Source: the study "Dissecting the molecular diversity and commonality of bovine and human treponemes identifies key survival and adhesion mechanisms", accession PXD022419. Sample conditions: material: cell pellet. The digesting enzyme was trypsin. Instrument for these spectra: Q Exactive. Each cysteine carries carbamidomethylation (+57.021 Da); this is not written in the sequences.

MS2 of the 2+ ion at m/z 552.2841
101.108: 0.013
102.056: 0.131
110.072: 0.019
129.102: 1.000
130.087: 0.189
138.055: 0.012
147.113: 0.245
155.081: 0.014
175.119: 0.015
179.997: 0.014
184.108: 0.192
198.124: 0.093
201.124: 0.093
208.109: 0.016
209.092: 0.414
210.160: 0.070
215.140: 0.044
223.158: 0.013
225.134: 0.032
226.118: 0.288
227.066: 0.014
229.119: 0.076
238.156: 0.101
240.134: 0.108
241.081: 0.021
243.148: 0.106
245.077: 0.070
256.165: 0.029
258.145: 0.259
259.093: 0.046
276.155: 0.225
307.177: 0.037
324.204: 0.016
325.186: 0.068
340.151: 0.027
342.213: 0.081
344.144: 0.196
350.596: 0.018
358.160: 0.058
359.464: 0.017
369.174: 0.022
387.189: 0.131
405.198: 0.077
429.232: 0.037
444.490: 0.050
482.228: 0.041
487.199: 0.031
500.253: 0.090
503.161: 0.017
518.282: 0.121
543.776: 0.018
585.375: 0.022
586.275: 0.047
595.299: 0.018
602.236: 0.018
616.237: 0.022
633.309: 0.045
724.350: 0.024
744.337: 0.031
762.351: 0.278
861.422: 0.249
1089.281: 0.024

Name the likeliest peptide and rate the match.
NKVEDIEEK (almost certain)

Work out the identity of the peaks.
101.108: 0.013 imm(K)
102.056: 0.131 imm(E)
110.072: 0.019 none
129.102: 1.000 y1-18
130.087: 0.189 y1-17
138.055: 0.012 none
147.113: 0.245 y1
155.081: 0.014 none
175.119: 0.015 none
179.997: 0.014 none
184.108: 0.192 none
198.124: 0.093 none
201.124: 0.093 internal VE-28
208.109: 0.016 none
209.092: 0.414 none
210.160: 0.070 none
215.140: 0.044 none
223.158: 0.013 none
225.134: 0.032 b2-18
226.118: 0.288 b2-17
227.066: 0.014 internal ED-18
229.119: 0.076 internal VE
238.156: 0.101 none
240.134: 0.108 none
241.081: 0.021 internal EE-18
243.148: 0.106 b2
245.077: 0.070 internal ED
256.165: 0.029 none
258.145: 0.259 y2-18
259.093: 0.046 internal EE
276.155: 0.225 y2
307.177: 0.037 none
324.204: 0.016 b3-18
325.186: 0.068 b3-17
340.151: 0.027 internal EDI-18
342.213: 0.081 b3
344.144: 0.196 internal VED
350.596: 0.018 none
358.160: 0.058 internal EDI
359.464: 0.017 none
369.174: 0.022 none
387.189: 0.131 y3-18
405.198: 0.077 y3
429.232: 0.037 none
444.490: 0.050 none
482.228: 0.041 none
487.199: 0.031 internal EDIE
500.253: 0.090 none
503.161: 0.017 none
518.282: 0.121 y4
543.776: 0.018 none
585.375: 0.022 none
586.275: 0.047 none
595.299: 0.018 none
602.236: 0.018 none
616.237: 0.022 none
633.309: 0.045 y5
724.350: 0.024 none
744.337: 0.031 y6-18
762.351: 0.278 y6
861.422: 0.249 y7
1089.281: 0.024 none

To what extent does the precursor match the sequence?
The error is +2.7 ppm relative to the theoretical m/z of 552.2826.

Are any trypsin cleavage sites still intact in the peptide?
The missed-cleavage count is 1, with no cut after K2.

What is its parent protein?
Uncharacterized protein (FUT82_10905, A0A0B7GVF9, Treponema phagedenis), residues 127 to 135.